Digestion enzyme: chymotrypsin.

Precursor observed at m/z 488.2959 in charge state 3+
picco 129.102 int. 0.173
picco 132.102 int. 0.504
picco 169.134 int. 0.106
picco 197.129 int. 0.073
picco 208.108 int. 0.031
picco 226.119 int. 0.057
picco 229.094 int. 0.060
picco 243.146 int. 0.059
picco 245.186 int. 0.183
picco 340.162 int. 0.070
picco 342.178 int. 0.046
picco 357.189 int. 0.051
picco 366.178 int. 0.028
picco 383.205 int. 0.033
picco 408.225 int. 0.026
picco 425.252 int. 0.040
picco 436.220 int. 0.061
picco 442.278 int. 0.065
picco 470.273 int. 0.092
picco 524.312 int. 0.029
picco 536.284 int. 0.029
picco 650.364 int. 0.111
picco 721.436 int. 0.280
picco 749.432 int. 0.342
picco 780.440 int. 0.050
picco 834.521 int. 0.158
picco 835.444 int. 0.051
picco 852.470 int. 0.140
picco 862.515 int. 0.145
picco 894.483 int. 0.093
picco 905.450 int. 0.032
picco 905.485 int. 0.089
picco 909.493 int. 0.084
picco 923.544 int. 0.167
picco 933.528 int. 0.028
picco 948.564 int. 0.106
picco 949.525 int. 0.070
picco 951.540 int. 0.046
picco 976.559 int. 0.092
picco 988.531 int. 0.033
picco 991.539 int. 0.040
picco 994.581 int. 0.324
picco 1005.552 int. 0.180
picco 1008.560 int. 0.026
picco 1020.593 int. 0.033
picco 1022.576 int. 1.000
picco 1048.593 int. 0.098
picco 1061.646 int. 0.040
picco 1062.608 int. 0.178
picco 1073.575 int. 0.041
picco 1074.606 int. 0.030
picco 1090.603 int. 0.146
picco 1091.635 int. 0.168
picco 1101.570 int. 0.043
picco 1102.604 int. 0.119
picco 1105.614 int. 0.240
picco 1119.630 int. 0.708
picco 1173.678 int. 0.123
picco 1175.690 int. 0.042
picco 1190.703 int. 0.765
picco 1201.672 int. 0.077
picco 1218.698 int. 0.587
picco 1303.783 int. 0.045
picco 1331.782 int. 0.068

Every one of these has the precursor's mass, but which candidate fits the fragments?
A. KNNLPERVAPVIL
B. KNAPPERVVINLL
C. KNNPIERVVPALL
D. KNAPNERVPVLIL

A, namely KNNLPERVAPVIL.

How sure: 99%
Identified fragments: 132.102 [y1] | 169.134 [internal-PV-CO] | 197.129 [internal-PV] | 226.119 [b2-NH3] | 229.094 [internal-NN] | 243.146 [b2] | 245.186 [y2] | 340.162 [b3-NH3] | 342.178 [internal-NNL] | 357.189 [b3] | 383.205 [internal-PER] | 442.278 [a4] | 470.273 [b4] | 650.364 [internal-PERVAP] | 835.444 [b7-NH3] | 852.470 [b7] | 923.544 [a8] | 933.528 [b8-H2O] | 951.540 [b8] | 994.581 [a9] | 1005.552 [b9-NH3] | 1022.576 [b9] | 1091.635 [a10] | 1102.604 [b10-NH3] | 1119.630 [b10] | 1190.703 [a11] | 1201.672 [b11-NH3] | 1218.698 [b11] | 1303.783 [a12] | 1331.782 [b12]